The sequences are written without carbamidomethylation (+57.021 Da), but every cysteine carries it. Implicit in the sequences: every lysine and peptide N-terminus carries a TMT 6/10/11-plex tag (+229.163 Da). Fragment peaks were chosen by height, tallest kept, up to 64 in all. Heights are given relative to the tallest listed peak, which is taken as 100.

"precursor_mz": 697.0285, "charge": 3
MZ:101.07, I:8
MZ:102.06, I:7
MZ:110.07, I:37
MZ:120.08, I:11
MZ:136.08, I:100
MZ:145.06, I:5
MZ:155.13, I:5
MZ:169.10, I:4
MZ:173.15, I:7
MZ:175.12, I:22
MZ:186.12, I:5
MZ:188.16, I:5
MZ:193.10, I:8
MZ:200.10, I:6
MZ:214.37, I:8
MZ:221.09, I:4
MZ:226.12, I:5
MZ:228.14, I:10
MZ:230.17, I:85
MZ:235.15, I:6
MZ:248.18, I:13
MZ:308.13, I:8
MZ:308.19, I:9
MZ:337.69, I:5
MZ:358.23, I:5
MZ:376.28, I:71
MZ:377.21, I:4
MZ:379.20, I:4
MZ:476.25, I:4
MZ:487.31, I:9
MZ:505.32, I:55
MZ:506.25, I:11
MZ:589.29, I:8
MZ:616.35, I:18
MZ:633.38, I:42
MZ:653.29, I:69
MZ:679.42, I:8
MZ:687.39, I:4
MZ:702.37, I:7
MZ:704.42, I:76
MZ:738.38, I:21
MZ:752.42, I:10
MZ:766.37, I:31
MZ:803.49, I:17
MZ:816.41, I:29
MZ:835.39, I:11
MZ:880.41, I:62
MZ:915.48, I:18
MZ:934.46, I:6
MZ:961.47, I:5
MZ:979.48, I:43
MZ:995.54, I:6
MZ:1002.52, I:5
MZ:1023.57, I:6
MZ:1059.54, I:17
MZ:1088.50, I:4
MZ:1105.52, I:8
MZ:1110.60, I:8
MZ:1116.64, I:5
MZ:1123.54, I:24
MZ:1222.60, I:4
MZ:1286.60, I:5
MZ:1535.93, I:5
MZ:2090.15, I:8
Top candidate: M[Oxidation]EM[Oxidation]INVSGYVAQEK, secure, 99%
PTMs: oxidation on M1 and oxidation on M3; Formula: C84[13C]8H151N19[15N]2O29S2; Precursor mass error: -0.0 ppm; Backbone bonds with an ion: 13 of 13; Protein match: Lon protease homolog, mitochondrial (LONP1, P36776); Position in protein: 653-666; Species: Homo sapiens; Neutral mass: 2088.064 Da
Peak labels:
136.08  imm Y
230.17  intact tag
704.42  y4
376.28  y1
653.29  b3
880.41  b5
505.32  y2
979.48  b6
633.38  y3
766.37  b4
816.41  b5-CH4SO
1123.54  b8
738.38  a4
616.35  y3-NH3
915.48  b6-CH4SO
803.49  y5
1059.54  b8-CH4SO
506.25  b2
228.14  internal IN
487.31  y2-H2O
308.19  y3-H2O²⁺
1110.60  y8
589.29  b3-CH4SO
1105.52  b8-H2O
193.10  internal GY-CO
308.13  internal SGY
101.07  imm Q
102.06  imm E
702.37  b4-CH4SO
1023.57  y7
200.10  internal AQ
1002.52  b7-CH4SO
145.06  internal SG
1286.60  b9
961.47  b6-H2O
221.09  internal GY
1222.60  b9-CH4SO
377.21  b1
687.39  y4-NH3

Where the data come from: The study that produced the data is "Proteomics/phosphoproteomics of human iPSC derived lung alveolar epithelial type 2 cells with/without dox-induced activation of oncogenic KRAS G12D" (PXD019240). The sample derives from Homo sapiens. Protease for the digest: trypsin. These spectra were measured on Q Exactive HF-X. Multiply charged fragments may be listed at their singly charged m/z, since the data were charge-deconvoluted.